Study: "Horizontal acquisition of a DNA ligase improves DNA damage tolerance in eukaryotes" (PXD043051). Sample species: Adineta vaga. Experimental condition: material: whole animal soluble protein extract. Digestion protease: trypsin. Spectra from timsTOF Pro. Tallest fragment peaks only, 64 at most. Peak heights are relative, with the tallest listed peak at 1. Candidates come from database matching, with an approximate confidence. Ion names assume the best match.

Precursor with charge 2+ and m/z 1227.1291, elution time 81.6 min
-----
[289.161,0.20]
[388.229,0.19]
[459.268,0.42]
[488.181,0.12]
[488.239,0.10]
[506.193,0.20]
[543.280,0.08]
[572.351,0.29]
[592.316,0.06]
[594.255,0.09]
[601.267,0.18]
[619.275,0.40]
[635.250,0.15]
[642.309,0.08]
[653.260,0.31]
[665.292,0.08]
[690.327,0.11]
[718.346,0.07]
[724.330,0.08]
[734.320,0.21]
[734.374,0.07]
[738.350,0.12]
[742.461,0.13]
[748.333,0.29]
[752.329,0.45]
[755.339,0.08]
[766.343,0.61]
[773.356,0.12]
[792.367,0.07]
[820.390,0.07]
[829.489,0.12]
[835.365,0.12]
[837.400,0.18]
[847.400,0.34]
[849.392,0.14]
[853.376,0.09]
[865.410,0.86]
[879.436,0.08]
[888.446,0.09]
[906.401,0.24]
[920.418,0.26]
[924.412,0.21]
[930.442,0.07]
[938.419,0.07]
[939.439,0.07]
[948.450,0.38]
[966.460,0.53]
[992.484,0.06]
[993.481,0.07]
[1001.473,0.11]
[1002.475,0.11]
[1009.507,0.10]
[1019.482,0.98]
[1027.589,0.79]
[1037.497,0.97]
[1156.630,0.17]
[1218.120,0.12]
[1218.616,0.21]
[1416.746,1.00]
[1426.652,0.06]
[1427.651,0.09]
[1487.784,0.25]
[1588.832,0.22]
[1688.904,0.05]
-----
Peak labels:
y2 +NR	289.161
y3 +V	388.229
y4 +A	459.268
y5 +I	572.351
y7 +GI	742.461
y8 +S	829.489
y10 +PT	1027.589
y11 +E	1156.630
y13 +PY	1416.746
y14 +A	1487.784
y15 +T	1588.832
b5	488.239
b6 +M	619.275
b7 +F	766.343
b8 +V	865.410
b9 +T	966.460
b10 +A	1037.497
b13 +PYE	1426.652
b6-H2O	601.267
b7-H2O	748.333
b8-H2O	847.400
b9-H2O	948.450
b10-H2O	1019.482
a7	738.350
a10	1009.507
parent-H2O++	1218.120
parent-NH3++	1218.616
b13 M+1	1427.651
Candidates:
  ISADTMFVTAPYEPTSGIIAVNR	99%
Modifications: none | Calculated monoisotopic mass: 2452.2308 Da | Precursor mass error: +5.2 ppm | Intensity explained: 69% | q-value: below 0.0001 | Measured neutral mass: 2452.244 Da | Residues whose order the peaks leave open: I1-T5, P11-Y12, P14-T15, G17-I18, N22-R23